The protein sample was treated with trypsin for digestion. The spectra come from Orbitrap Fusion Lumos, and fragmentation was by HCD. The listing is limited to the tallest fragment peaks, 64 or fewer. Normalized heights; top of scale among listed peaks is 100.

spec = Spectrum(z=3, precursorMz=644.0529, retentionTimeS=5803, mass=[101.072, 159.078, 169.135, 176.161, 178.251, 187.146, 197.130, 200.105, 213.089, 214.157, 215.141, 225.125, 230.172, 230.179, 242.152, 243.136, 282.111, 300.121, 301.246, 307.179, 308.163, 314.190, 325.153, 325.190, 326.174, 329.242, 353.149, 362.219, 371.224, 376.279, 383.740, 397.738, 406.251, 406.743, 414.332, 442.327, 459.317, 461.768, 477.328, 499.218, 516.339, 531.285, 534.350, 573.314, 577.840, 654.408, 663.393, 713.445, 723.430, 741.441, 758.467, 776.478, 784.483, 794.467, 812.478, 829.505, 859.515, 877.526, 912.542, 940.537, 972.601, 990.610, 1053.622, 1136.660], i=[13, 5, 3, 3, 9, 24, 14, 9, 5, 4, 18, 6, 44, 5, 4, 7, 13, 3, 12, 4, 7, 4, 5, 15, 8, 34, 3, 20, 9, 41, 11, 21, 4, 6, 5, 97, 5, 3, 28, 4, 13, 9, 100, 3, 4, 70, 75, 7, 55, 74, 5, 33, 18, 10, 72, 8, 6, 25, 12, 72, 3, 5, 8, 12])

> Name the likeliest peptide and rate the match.
[TMT6plex]-VLPDSAQLTLEGTK[TMT6plex], high, 99%

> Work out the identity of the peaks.
y1 +K[TMT6plex] 376.279
y2 +T 477.328
y3 +G 534.350
y4 +E 663.393
y5 +L 776.478
y6 +T 877.526
y7 +L 990.610
b1 +[TMT6plex]-V 329.242
b2 +L 442.327
b4 +PD 654.408
b5 +S 741.441
b6 +A 812.478
b7 +Q 940.537
b8 +L 1053.622
y2-H2O 459.317
y3-H2O 516.339
y5-H2O 758.467
y6-H2O 859.515
y7-H2O 972.601
b5-H2O 723.430
b6-H2O 794.467
b9-H2O 1136.660
a1 301.246
a2 414.332
a5 713.445
a6 784.483
a7 912.542
internal SA 159.078
internal LT-CO 187.146
internal LT-H2O 197.130
internal AQ 200.105
internal PD 213.089
internal QL-CO 214.157
internal LT 215.141
internal LE-H2O 225.125
internal QL 242.152
internal LE 243.136
internal PDS-H2O 282.111
internal PDS 300.121
internal LPD 326.174
internal PDSAQ 499.218
imm(Q) 101.072
tag ion 230.172

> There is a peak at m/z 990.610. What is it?
That's y7 at m/z 990.610, in other words the last 7 residues (LTLEGTK), charge 1+.

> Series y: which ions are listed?
y1, y2, y3, y4, y5, y6 and y7.

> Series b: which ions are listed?
b1, b2, b4, b5, b6, b7 and b8.